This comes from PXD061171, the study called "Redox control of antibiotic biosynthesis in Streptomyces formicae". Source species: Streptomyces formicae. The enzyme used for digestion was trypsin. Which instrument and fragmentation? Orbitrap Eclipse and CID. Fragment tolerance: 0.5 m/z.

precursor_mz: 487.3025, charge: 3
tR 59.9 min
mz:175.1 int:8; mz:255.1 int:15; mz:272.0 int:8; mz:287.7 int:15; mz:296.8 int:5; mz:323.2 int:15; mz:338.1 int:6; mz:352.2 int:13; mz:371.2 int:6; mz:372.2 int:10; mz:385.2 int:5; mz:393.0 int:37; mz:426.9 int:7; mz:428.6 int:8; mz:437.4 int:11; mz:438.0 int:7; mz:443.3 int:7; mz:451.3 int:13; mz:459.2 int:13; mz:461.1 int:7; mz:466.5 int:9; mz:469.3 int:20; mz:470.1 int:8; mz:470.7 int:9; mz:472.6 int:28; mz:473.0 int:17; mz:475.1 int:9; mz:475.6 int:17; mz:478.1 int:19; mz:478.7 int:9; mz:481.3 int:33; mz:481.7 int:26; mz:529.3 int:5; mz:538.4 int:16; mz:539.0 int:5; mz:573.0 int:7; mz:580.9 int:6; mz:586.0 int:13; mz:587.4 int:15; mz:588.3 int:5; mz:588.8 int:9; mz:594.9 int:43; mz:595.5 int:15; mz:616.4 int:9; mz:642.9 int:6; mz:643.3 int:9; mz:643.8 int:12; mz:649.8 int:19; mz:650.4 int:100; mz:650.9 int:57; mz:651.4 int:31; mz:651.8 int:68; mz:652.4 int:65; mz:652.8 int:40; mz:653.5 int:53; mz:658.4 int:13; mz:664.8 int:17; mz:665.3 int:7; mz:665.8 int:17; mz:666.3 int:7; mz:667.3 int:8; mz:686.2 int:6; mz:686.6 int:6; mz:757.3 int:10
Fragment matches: y(1) +R at 175.1; y(2) +P at 272.0; y(3) +L at 385.2; y(5) +TT at 587.4; y(6) +A at 658.4; y(7) +V at 757.3; b(2)^2 +[TMTpro]-LR at 287.7; b(5)^2 +EVA at 437.4; b(7)^2 +TT at 538.4; b(8)^2 +L at 594.9; b(9)^2 +P at 643.3; y(2)-NH3 at 255.1; y(4)-NH3 at 469.3; b(8)-H2O^2 at 586.0; p-H2O^3 at 481.3; y(4)-NH3 13C at 470.1; y(5) 13C at 588.3
Proposed peptide: [TMTpro]-LREVATTLPR
Certainty: almost certain, 99%
Explained intensity: 22%
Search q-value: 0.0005
Protein: Amidase (KY5_0557, A0A291Q255)
Protein's organism: Streptomyces formicae
Order not fixed by the main ion series: L1-R2